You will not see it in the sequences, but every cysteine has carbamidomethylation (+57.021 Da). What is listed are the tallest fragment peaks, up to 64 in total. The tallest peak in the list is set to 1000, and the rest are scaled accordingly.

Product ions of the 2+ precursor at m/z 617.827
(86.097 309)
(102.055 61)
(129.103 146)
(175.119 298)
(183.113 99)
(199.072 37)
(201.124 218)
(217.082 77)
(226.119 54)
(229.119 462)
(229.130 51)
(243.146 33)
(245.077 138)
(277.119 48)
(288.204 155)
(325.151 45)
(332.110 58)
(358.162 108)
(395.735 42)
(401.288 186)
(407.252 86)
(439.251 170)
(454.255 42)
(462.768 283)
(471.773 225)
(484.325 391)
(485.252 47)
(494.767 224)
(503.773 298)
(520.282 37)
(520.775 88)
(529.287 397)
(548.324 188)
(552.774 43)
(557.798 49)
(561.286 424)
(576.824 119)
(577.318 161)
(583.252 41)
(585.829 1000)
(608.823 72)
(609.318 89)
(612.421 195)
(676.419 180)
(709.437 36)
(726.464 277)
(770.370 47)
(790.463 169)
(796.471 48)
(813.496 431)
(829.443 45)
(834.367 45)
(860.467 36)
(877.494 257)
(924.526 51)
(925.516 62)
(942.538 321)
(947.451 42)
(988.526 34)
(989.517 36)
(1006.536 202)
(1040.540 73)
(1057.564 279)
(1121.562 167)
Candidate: LDESNKM(+15.99)ILR
Confidence: 0.99
Competing matches: none found
PTMs: oxidation on M7 | Matched intensity: 84% | Bonds covered: 9 of 9 | Observed mass: 1233.639 Da | Residues the ladder does not order: none
Matched peaks: 175.119 (y1 +R), 288.204 (y2 +L), 401.288 (y3 +I), 548.324 (y4 +M(+15.99)), 676.419 (y5 +K), 790.463 (y6 +N), 395.735 (y6²⁺), 877.494 (y7 +S), 439.251 (y7²⁺), 1006.536 (y8 +E), 503.773 (y8²⁺), 1121.562 (y9 +D), 561.286 (y9²⁺), 229.119 (b2 +LD), 358.162 (b3 +E), 834.367 (b7), 947.451 (b8 +I), 484.325 (y4-CH4SO), 612.421 (y5-CH4SO), 726.464 (y6-CH4SO), 813.496 (y7-CH4SO), 860.467 (y7-NH3), 407.252 (y7-CH4SO²⁺), 942.538 (y8-CH4SO), 988.526 (y8-H2O), 989.517 (y8-NH3), 471.773 (y8-CH4SO²⁺), 494.767 (y8-H2O²⁺), 1057.564 (y9-CH4SO), 529.287 (y9-CH4SO²⁺), 552.774 (y9-NH3²⁺), 770.370 (b7-CH4SO), 201.124 (a2), 585.829 (precursor-CH4SO²⁺), 608.823 (precursor-H2O²⁺), 609.318 (precursor-NH3²⁺), 199.072 (internal ES-H2O), 217.082 (internal ES), 243.146 (internal NK), 245.077 (internal DE), 332.110 (internal DES), 86.097 (immonium L/I), 102.055 (immonium E)

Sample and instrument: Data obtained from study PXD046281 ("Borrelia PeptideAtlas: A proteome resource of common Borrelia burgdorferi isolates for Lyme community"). Sample from Borreliella burgdorferi. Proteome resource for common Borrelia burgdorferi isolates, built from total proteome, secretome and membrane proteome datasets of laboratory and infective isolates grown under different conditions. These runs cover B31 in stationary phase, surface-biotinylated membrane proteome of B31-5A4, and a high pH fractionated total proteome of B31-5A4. Conditions of this sample: run type: fraction series; strain: B31-5A4; extract: total proteome, high pH reversed-phase fractionation; fraction: fraction 13.